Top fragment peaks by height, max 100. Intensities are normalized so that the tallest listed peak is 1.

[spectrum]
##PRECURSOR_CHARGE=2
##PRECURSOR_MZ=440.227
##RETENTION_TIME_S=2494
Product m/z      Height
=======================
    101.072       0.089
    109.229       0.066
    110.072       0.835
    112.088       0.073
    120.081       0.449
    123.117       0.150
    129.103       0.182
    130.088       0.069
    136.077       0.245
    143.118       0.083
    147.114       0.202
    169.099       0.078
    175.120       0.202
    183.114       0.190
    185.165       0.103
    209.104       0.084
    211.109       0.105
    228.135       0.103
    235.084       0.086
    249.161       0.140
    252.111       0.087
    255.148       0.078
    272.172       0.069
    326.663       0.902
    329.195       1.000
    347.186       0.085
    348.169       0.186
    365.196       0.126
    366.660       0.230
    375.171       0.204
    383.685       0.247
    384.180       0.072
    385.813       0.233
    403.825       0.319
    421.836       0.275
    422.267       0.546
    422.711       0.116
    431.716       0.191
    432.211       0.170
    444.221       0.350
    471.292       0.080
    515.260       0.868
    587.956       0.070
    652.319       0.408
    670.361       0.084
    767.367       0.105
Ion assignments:
175.120: y1 +R
272.172: y2 +P
329.195: y3 +G
444.221: y4 +D
515.260: y5 +A
652.319: y6 +H
326.663: y6^2
383.685: y7^2 +N
228.135: b2 +LN
365.196: b3 +H
255.148: y2-17
375.171: y7-17^2
211.109: b2-17
347.186: b3-18
348.169: b3-17
431.716: parent-17^2
209.104: internal-HA
252.111: internal-NH
110.072: Imm-H
112.088: Imm-R-17
First choice: LNHADGPR
Confidence: 99%
Bond coverage: 7 of 7 | Species: Saccharomyces cerevisiae | Specificity: one end was not made by the enzyme | Order taken from the database: none

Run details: The material is from Saccharomyces cerevisiae. Experimental condition: material: mitochondria; genotype: wild type; method: Orbitrap Exploris 480, DDA positive mode. Cleavage enzyme: trypsin. MS2 fragmentation method: HCD.